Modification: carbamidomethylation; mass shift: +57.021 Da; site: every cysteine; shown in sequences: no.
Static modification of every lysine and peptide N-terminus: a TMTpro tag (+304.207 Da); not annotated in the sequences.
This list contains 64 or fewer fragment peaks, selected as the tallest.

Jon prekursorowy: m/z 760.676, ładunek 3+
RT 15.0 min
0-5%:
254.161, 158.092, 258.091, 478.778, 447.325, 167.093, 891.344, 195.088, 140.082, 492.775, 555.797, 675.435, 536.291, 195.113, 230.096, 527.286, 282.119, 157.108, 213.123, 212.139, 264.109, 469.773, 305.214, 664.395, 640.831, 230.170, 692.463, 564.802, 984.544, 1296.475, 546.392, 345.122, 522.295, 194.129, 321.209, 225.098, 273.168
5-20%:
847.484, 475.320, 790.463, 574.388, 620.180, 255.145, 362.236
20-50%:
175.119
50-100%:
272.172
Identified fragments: 175.119 y1; 272.172 y2; 891.344 y7; 1296.475 y11; 362.236 b1; 475.320 b2; 574.388 b3; 675.435 b4; 790.463 b5; 847.484 b6; 984.544 b7; 492.775 b7(2+); 536.291 b8(2+); 564.802 b9(2+); 157.108 y1-H2O; 158.092 y1-NH3; 254.161 y2-H2O; 255.145 y2-NH3; 527.286 b8-H2O(2+); 555.797 b9-H2O(2+); 447.325 a2; 546.392 a3; 167.093 int(GH-CO); 195.088 int(GH); 225.098 int(HS); 230.096 int(PC-CO); 258.091 int(PC); 264.109 int(GHS-H2O); 282.119 int(GHS); 345.122 int(PCS); 620.180 int(PCSCD); 305.214 whole tag
Match: GIVTDGHSGCTPCSCDPR
Conf.: 99%
Elemental formula: C84[13C]7H147N27[15N]2O33S3
Calculated monoisotopic mass: 2279.0054 Da
Bonds covered: 12 of 17
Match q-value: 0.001
Protein match: Agrin (Agrn, P25304)
Position in protein: 730-747
Organism: Rattus norvegicus
Measured neutral mass: 2279.006 Da

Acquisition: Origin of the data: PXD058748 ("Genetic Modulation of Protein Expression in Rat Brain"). This sample is of Rattus norvegicus origin. Whole brain lysed in urea, Lys-C and trypsin digestion, 11-plex or 16-plex TMT labelling, offline basic reversed-phase fractionation, acidic LC-MS/MS on Orbitrap Fusion. Conditions of this sample: material: whole brain. Cleaved with trypsin. Which instrument and fragmentation? Orbitrap Fusion and HCD.